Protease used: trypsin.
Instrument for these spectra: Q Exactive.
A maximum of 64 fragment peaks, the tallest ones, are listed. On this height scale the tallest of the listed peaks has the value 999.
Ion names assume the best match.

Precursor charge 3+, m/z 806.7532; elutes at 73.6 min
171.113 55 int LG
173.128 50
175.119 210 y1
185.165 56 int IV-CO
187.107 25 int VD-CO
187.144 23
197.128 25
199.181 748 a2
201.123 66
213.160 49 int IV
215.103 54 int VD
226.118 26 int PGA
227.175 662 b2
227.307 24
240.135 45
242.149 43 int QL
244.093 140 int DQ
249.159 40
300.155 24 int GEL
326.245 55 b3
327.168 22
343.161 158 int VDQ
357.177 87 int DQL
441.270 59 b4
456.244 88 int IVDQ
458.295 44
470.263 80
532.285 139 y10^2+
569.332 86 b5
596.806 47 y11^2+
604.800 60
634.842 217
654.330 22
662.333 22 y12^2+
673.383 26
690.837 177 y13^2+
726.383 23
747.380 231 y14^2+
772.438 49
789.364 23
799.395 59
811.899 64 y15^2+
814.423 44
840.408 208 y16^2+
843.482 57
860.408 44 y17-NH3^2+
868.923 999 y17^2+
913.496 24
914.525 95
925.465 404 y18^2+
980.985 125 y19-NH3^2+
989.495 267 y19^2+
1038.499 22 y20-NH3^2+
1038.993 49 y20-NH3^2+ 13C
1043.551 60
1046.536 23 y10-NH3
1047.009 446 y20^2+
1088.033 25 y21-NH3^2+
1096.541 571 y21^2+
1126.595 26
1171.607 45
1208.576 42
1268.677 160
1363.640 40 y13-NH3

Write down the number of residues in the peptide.
Residues: 23.

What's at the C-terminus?
Residue: arginine (R).

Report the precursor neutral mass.
The m/z less the proton mass (1.00728), all multiplied by 3, is 2417.238 Da.

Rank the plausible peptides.
- IIVDQLGGELGMETRPGAGTTFR: 99%
Likely also present: LSGSPGAEAAVQWALR, charge 2, m/z 806.93; its peaks: b2 201.123, y5 673.383, y7 843.482, y8 914.525, y12 1268.677